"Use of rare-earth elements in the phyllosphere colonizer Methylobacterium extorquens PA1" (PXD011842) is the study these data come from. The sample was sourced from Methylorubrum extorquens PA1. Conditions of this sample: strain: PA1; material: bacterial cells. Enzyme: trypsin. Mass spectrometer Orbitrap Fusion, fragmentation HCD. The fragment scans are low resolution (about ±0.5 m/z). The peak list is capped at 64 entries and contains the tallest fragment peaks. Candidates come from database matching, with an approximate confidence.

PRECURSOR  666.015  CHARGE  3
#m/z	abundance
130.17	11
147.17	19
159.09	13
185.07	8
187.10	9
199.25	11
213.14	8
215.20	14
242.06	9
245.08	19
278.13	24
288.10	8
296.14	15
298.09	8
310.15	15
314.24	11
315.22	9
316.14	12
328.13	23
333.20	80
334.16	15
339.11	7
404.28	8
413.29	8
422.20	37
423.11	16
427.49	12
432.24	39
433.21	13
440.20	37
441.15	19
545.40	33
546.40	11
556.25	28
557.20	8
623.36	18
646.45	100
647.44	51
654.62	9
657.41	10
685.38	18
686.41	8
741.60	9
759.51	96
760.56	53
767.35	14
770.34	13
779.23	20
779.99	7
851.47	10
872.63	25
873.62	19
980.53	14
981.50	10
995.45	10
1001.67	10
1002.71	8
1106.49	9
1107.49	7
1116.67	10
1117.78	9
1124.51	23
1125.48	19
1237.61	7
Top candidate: SGPPTPDDLDELLTLVWK (confidence 0.99)
Modifications: none; Molecular formula: C91H142N20O30; Calculated mass: 1995.0201 Da; Explained intensity: 63%; Bond coverage: 13 of 17; Neutral mass: 1995.023 Da; Order taken from the database: S1-P3, P6-D8
Peaks accounted for:
- y_5, 646.45
- y_6, 759.51
- y_2, 333.20
- y_6 isotope, 760.56
- y_5 isotope, 647.44
- y_3, 432.24
- b_5-H2O, 422.20
- b_5, 440.20
- y_4, 545.40
- y_7, 872.63
- b_11, 1124.51
- y_13++, 779.23
- b_11 isotope, 1125.48
- y_1, 147.17
- b_8, 767.35
- y_3 isotope, 433.21
- imm W, 159.09
- y_4 isotope, 546.40
- y_9, 1116.67
- y_8, 1001.67
- b_10, 995.45
- b_3, 242.06
- y_9 isotope, 1117.78
- b_11-H2O, 1106.49
- y_8 isotope, 1002.71
- b_4, 339.11
- b_12, 1237.61
- b_11-H2O isotope, 1107.49